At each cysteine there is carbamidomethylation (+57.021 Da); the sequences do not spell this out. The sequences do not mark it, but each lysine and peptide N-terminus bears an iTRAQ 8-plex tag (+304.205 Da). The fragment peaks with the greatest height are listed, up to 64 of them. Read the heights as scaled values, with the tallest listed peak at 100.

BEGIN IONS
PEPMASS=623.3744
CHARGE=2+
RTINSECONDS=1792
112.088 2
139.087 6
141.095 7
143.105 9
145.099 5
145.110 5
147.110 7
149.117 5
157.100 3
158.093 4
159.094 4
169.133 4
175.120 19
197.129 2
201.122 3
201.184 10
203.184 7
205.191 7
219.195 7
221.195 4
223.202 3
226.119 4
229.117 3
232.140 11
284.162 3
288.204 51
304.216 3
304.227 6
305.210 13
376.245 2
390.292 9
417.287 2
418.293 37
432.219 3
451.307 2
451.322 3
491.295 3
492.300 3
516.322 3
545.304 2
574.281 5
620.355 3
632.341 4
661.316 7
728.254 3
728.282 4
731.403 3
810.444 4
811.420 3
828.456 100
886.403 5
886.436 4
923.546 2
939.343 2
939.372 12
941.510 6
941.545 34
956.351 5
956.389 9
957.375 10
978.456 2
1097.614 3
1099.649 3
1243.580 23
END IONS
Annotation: y1 +R = 175.120 | y2 +G = 232.140 | y4 +AE = 432.219 | y5 +L = 545.304 | y6 +S = 632.341 | y7 +V = 731.403 | y8 +P = 828.456 | b1 +L = 418.293 | y1-NH3 = 158.093 | y8-H2O = 810.444 | int(PVS) = 284.162 | R-NH3 immonium = 112.088 | cleaved tag = 305.210
Match: LPVSLAEGR [99%]
PTMs: only the fixed ones; Molecular formula: C48[13C]7H96N15[15N]O16; Calculated monoisotopic mass: 1244.7395 Da; Mass error: -4.2 ppm; Matched intensity: 38%; Cleavages seen: 7 of 8; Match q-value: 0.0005; Observed mass: 1244.734 Da; Order not fixed by the main ion series: A6-E7

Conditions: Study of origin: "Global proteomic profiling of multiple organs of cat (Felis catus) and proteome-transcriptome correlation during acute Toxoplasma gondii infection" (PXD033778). Organism(s): Felis catus. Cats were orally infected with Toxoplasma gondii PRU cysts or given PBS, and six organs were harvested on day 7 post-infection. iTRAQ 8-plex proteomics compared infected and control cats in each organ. Digestion was done with trypsin. The data come from TripleTOF 5600.